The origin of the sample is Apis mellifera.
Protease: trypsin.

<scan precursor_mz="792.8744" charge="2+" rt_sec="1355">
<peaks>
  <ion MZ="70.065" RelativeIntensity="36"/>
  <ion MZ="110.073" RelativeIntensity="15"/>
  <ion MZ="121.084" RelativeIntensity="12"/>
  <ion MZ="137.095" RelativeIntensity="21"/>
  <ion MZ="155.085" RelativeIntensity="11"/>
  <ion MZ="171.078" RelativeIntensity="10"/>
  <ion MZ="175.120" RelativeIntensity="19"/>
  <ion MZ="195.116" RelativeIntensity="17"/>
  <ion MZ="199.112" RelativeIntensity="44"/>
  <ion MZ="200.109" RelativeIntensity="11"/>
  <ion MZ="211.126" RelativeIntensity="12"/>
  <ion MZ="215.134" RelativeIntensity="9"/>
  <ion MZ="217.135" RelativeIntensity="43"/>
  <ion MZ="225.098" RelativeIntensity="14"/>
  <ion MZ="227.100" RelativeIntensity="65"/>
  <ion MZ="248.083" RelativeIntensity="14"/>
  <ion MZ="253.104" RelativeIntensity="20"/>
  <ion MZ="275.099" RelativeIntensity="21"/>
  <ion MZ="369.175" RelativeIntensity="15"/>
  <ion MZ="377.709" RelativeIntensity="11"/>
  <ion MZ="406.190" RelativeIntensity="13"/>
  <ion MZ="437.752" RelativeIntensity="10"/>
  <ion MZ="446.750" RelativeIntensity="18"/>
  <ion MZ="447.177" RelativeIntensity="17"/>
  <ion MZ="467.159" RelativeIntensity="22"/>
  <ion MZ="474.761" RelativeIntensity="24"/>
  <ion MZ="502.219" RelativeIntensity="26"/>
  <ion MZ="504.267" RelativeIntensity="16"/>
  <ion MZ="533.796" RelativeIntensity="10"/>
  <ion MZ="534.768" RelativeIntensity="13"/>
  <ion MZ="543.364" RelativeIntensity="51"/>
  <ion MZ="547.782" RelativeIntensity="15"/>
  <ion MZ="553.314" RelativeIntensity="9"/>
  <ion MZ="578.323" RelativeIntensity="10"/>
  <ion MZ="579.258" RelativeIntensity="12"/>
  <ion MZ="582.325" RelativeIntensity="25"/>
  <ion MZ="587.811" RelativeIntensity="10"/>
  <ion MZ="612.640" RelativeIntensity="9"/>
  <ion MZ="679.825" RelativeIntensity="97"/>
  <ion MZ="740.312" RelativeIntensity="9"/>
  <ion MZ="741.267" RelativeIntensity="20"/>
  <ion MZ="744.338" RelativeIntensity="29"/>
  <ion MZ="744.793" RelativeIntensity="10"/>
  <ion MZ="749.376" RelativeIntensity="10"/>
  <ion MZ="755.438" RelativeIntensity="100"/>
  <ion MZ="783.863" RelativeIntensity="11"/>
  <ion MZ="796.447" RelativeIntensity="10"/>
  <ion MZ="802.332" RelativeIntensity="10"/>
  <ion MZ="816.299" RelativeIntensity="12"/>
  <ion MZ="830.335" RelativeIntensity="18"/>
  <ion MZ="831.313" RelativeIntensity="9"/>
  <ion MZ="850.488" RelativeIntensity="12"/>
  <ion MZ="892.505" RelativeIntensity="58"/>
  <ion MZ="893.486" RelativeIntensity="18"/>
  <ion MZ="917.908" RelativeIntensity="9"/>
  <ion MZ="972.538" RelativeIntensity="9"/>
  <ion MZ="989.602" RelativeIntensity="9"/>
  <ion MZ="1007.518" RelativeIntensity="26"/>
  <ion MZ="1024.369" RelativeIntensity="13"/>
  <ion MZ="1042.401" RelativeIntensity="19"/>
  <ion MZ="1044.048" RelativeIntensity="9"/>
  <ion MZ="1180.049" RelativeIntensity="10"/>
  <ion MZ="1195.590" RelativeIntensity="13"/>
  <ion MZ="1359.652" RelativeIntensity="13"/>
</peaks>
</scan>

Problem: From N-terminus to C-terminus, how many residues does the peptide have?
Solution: Residues: 14.

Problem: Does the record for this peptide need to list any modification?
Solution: Modifications to report: none.

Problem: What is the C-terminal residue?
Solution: Arginine, R.

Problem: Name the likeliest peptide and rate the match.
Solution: PEYGMDHPDIIAAR (99%)

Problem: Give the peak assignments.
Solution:
y1 175.120
y5 543.364
y7 755.438
y8 892.505
y8^2 446.750
y9 1007.518
y9^2 504.267
y11 1195.590
y12^2 679.825
y13^2 744.338
b2 227.100
b4 447.177
b7 830.335
b9 1042.401
y8-H2O^2 437.752
b9-H2O 1024.369
a2 199.112
prec-H2O^2 783.863
int(YGMD) 467.159
imm P 70.065
imm H 110.073

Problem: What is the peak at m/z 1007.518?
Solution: For m/z 1007.518, the assignment is y9: the last 9 residues (DHPDIIAAR), charge 1+.